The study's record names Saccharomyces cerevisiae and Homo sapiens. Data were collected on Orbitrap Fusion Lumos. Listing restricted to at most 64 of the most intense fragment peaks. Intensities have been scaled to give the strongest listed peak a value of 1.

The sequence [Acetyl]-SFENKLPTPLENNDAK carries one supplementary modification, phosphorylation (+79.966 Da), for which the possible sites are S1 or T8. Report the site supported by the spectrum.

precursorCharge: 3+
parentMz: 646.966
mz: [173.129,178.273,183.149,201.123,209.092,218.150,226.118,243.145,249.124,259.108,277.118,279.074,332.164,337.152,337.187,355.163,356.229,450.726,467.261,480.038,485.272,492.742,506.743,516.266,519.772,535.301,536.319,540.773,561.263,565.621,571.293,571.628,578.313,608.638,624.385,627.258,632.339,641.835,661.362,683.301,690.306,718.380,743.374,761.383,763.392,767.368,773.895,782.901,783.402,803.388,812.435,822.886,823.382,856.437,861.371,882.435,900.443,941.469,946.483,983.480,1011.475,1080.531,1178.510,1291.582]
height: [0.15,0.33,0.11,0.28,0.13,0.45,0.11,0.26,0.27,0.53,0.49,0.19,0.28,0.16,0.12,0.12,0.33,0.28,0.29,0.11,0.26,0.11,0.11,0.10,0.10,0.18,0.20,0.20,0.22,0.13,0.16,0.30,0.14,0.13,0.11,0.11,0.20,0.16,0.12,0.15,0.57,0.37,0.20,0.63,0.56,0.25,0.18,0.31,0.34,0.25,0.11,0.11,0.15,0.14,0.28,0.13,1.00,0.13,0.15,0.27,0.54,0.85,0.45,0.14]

b2 at 277.118, b6 at 761.383 and y10 at 1178.510 can be explained by T8 but not by S1. The modification is placed on T8, which gives [Acetyl]-SFENKLPT[Phospho]PLENNDAK.

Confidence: 99%
Peak identities:
900.443: y8
1080.531: y10-H3PO4
761.383: b6
690.306: y6
259.108: b2-H2O
277.118: b2
218.150: y2
1178.510: y10
718.380: y13-H3PO4²⁺
783.402: y14-H3PO4²⁺ iso1
356.229: internal-NKL
782.901: y14-H3PO4²⁺
201.123: y2-NH3
861.371: b14²⁺
450.726: y8²⁺
249.124: a2
983.480: y9-H3PO4
243.145: internal-NK
485.272: internal-ENKL
767.368: y13²⁺
803.388: y7
561.263: y5
743.374: b6-H2O
540.773: y10-H3PO4²⁺
279.074: internal-PT[Phospho]
683.301: internal-PLENND
823.382: y14-NH3²⁺
856.437: y15-H3PO4²⁺
1291.582: y11
941.469: b8-H3PO4
882.435: y8-H2O
661.362: y12-H3PO4²⁺
822.886: y14-H2O²⁺
519.772: b9-H3PO4²⁺